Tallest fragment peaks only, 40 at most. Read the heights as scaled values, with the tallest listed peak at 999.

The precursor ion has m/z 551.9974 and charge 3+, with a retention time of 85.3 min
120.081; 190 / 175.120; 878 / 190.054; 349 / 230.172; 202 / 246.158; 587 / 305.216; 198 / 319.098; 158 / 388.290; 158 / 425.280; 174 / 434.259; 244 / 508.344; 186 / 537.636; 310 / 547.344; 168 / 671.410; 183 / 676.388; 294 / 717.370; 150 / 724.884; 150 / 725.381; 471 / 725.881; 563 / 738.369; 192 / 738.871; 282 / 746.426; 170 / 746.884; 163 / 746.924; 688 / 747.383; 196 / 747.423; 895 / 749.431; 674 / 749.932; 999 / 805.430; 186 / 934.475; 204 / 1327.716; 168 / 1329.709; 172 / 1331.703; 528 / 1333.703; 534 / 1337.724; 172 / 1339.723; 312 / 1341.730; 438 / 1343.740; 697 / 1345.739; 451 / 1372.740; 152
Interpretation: [TMTpro]-ELEEELK[TMTpro]R
Estimated probability: 0.50
Also possible: anything else (0.50)
Measured neutral mass: 1652.970 Da
Fragment matches:
120.081; 190 [none] / 175.120; 878 [y1] / 190.054; 349 [none] / 230.172; 202 [none] / 246.158; 587 [none] / 305.216; 198 [intact tag] / 319.098; 158 [none] / 388.290; 158 [none] / 425.280; 174 [y4^2] / 434.259; 244 [b1] / 508.344; 186 [none] / 537.636; 310 [none] / 547.344; 168 [b2] / 671.410; 183 [none] / 676.388; 294 [b3] / 717.370; 150 [none] / 724.884; 150 [none] / 725.381; 471 [none] / 725.881; 563 [none] / 738.369; 192 [none] / 738.871; 282 [none] / 746.426; 170 [none] / 746.884; 163 [none] / 746.924; 688 [none] / 747.383; 196 [none] / 747.423; 895 [none] / 749.431; 674 [none] / 749.932; 999 [none] / 805.430; 186 [b4] / 934.475; 204 [b5] / 1327.716; 168 [none] / 1329.709; 172 [none] / 1331.703; 528 [none] / 1333.703; 534 [none] / 1337.724; 172 [none] / 1339.723; 312 [none] / 1341.730; 438 [none] / 1343.740; 697 [none] / 1345.739; 451 [none] / 1372.740; 152 [none]

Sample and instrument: The sample material stems from Mus musculus. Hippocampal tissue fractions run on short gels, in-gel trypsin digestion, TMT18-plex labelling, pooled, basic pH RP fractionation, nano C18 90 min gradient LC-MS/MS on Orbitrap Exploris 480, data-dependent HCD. Sample conditions: run type: fraction series; material: hippocampus; fraction: 27. Digestion was done with trypsin. Instrument = Orbitrap Exploris 480; fragmentation = HCD.